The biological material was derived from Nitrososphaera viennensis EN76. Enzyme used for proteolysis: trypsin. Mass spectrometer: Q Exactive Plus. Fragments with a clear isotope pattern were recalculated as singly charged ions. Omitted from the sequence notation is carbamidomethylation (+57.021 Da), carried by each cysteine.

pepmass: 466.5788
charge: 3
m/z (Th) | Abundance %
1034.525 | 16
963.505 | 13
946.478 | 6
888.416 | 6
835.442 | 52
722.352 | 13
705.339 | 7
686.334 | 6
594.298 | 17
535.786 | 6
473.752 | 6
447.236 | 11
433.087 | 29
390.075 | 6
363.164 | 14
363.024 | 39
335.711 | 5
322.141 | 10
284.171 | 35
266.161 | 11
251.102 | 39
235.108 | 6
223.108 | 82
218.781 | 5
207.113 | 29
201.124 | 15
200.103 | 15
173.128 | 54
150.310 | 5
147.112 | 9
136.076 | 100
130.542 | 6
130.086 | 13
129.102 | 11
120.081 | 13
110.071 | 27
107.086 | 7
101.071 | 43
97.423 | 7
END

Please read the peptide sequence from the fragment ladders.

With a charge of 3+, the precursor at m/z 466.5788 amounts to 1396.715 Da as a neutral molecule.

y ladder as read from the C-terminus, with water plus a proton (19.018) as the base:
y1 147.112: +128.094 = K
y2 284.171: +137.059 = H
y3 447.236: +163.065 = Y
y4 594.298: +147.062 = F
y5 722.352: +128.054 = Q
y6 835.442: +113.090 = L/I
y7 963.505: +128.063 = Q
y8 1034.525: +71.020 = A
The gap from the last y ion to the whole peptide (MH+) is 363.20, which corresponds to residues not identified by this step

These steps get as far as [363.20 Da]AQLQFYHK, leaving the gaps open. Each L may be isoleucine.

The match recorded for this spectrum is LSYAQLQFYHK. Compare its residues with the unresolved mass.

The gap of 363.20 is LSY, calculated 363.179.
The whole peptide comes to 1396.714 Da, against 1396.715 measured.

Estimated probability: 99%
Labelled peaks: 101.071 (imm Q); 110.071 (imm H); 120.081 (imm F); 129.102 (y1-H2O); 130.086 (y1-NH3); 136.076 (imm Y); 147.112 (y1); 173.128 (a2); 200.103 (internal AQ); 201.124 (b2); 207.113 (internal YA-CO); 223.108 (internal SY-CO); 235.108 (internal YA); 251.102 (internal SY); 266.161 (y2-H2O); 284.171 (y2); 322.141 (internal SYA); 363.164 (internal YAQ); 447.236 (y3); 473.752 (y7-NH3++); 594.298 (y4); 705.339 (y5-NH3); 722.352 (y5); 835.442 (y6); 946.478 (y7-NH3); 963.505 (y7); 1034.525 (y8)